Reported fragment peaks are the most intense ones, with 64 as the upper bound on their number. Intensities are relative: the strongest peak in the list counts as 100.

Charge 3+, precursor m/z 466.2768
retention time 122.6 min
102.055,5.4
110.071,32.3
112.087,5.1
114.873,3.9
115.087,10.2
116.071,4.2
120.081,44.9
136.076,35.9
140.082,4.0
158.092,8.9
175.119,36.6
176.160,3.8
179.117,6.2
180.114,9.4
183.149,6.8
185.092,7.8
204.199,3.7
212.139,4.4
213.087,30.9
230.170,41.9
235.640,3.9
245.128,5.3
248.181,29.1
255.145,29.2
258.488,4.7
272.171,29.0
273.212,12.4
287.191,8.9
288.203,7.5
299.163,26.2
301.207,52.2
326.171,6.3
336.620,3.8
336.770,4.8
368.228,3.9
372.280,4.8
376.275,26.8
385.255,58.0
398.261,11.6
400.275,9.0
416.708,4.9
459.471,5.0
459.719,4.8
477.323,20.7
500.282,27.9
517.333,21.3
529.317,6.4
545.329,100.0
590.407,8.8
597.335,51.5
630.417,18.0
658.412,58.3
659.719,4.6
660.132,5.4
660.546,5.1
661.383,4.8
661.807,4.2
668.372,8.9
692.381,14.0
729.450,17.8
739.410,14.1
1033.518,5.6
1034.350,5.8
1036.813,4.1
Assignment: (tmt)-APFLAAPDIPR
Estimated confidence: 0.99
Chemical formula: C63[13C]4H106N15[15N]O16
Monoisotopic mass: 1395.8077 Da
Share of listed intensity explained: 66%
Bonds covered: 10 of 10
Labelled peaks: 112.09 (imm(R-NH3)); 120.08 (imm(F)); 158.09 (y1-NH3); 175.12 (y1); 185.09 (internal PD-CO); 213.09 (internal PD); 230.17 (whole tag); 245.13 (internal PF); 255.15 (y2-NH3); 272.17 (y2); 273.21 (a1); 301.21 (b1); 326.17 (internal PDI); 368.23 (y3-NH3); 385.26 (y3); 398.26 (b2); 500.28 (y4); 517.33 (a3); 545.33 (b3); 597.34 (y5); 630.42 (a4); 658.41 (b4); 668.37 (y6); 729.45 (b5); 739.41 (y7)

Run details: Biological source: Mus musculus. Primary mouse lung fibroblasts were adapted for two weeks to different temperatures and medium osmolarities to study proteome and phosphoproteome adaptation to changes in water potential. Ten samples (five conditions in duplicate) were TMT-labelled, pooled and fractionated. Conditions of this sample: material: primary lung fibroblasts; tmt channels: control, hypoosmotic, hyperosmotic, low temperature, high temperature (duplicates) mixed in one run. Cleavage enzyme: trypsin. How were the spectra acquired? On Q Exactive, using HCD.